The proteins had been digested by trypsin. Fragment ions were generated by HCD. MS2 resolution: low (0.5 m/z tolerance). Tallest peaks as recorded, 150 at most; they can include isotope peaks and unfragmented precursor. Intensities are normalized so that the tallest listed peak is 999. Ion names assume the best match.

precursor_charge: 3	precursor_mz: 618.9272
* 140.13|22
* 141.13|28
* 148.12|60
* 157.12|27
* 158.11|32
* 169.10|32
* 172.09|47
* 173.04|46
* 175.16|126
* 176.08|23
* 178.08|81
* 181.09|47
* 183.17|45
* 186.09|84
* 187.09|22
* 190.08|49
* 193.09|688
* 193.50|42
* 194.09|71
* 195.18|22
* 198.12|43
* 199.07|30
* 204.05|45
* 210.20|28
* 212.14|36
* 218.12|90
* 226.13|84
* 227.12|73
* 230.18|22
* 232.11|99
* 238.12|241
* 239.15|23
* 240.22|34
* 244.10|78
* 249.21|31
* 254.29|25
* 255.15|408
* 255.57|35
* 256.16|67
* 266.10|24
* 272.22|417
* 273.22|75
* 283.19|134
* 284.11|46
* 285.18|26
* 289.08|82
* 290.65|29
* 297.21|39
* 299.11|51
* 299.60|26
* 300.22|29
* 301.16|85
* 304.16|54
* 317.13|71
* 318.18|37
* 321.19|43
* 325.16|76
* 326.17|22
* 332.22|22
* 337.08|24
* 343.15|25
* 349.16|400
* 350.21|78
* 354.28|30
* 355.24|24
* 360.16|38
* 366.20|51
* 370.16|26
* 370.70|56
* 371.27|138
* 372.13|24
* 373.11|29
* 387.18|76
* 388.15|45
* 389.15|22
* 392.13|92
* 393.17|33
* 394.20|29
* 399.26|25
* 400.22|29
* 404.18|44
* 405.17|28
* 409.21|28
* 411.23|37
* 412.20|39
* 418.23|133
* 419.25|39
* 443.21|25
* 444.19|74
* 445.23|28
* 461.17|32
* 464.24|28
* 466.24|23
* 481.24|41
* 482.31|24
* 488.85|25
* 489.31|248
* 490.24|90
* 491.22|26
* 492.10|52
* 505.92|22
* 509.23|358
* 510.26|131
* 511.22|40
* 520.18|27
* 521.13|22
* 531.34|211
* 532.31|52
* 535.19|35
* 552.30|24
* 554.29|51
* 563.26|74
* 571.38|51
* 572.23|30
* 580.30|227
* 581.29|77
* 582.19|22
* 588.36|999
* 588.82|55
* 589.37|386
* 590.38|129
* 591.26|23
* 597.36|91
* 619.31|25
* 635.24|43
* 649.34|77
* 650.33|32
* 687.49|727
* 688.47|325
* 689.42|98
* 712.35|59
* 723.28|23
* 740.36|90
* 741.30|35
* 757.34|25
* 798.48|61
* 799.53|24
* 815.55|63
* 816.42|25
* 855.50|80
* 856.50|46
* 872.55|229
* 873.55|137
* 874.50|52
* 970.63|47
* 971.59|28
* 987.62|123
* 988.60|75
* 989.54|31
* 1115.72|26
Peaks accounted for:
175.16	y1
186.09	y3(2+)
193.09	a1
255.15	b3(2+) or y2-NH3
272.22	y2
321.19	a2
349.16	b2
350.21	b2+i
371.27	y3
372.13	y3+i
481.24	a3
509.23	b3
510.26	b3+i
531.34	y4
532.31	y4+i
580.30	b4
581.29	b4+i
588.36	y5
687.49	y6
688.47	y6+i
740.36	b5
741.30	b5+i
815.55	y7
816.42	y7+i
855.50	y8-NH3
856.50	y8-NH3+i
872.55	y8
873.55	y8+i
987.62	y9
988.60	y9+i
Suggested sequence: [+57.0215]-YQC[+57.0215]AC[+57.0215]QDGQVGC[+57.0215]VPR (prob. 0.75)
Precursor neutral mass: 1853.760 Da